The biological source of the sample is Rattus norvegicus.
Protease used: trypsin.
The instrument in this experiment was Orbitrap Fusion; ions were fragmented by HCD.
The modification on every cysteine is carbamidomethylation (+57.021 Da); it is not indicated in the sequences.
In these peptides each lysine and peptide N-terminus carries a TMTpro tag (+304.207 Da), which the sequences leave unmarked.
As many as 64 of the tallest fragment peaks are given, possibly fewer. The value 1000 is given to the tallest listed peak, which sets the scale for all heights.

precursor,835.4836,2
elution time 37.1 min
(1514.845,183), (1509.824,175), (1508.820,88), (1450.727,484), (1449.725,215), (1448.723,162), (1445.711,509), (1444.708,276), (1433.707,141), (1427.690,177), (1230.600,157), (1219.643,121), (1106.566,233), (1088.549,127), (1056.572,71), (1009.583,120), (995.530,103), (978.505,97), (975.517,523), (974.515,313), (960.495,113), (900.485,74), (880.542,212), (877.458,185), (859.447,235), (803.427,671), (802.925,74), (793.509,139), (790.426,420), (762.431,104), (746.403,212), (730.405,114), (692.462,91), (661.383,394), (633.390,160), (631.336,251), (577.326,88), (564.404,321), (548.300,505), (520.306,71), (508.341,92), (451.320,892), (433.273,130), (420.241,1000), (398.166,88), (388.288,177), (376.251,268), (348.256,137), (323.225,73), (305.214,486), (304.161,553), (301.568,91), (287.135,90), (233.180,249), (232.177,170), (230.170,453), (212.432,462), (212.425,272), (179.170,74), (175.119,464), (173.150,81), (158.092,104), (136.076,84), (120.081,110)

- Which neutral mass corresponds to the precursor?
  1668.953 Da, obtained as 2 × (m/z − 1.00728).

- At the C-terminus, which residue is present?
  Lysine (K)

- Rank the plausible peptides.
  DQLESTQLK
How sure: 99%

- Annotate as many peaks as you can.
  451.320 is y1, 564.404 is y2, 692.462 is y3, 793.509 is y4, 880.542 is y5, 1009.583 is y6, 420.241 is b1, 548.300 is b2, 661.383 is b3, 790.426 is b4, 877.458 is b5, 978.505 is b6, 1106.566 is b7, 1219.643 is b8, 859.447 is b5-H2O, 960.495 is b6-H2O, 1088.549 is b7-H2O, 520.306 is a2, 633.390 is a3, 762.431 is a4, 305.214 is whole tag

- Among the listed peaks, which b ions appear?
  b1, b2, b3, b4, b5, b6, b7 and b8.

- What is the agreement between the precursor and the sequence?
  Using the theoretical m/z of 835.4844, one obtains an error of -1.0 ppm.

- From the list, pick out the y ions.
  y1, y2, y3, y4, y5 and y6.